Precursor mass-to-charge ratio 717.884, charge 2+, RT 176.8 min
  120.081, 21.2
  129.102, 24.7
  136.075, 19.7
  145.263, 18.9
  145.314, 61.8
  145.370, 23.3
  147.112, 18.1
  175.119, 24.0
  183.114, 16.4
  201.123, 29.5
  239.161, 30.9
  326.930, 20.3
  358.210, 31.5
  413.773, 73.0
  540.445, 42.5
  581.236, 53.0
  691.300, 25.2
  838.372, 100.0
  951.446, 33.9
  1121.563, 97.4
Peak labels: 147.11 = y1 +K, 358.21 = y4 +GPG, 691.30 = y6 +W[Dioxidation]D, 838.37 = y7 +F, 951.45 = y8 +L, 1121.56 = y10 +GL, 201.12 = b2 +VT, 129.10 = y1-H2O, 183.11 = b2-H2O, 120.08 = F immonium
Rank 1: VTIGLLFW[Dioxidation]DGPGK
Match confidence: 85%
Could also be: none in contention
Modified residues: dioxidation on W8
Calculated mass: 1433.7555 Da
Intensity explained: 52%
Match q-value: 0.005
Source protein: Inter-alpha-trypsin inhibitor heavy chain H4 (ITIH4, Q3T052)
Organism: Bos taurus

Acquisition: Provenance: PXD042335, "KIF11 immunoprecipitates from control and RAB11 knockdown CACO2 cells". Species of origin: Homo sapiens. Conditions of this sample: strain: Caco2; material: cell lysate immunoprecipitate; genotype: RAB11 knockdown; treatment: anti-KIF11 immunoprecipitation. Protease for the digest: trypsin. The peptide ions were fragmented by HCD; the mass spectrometer was Q Exactive HF.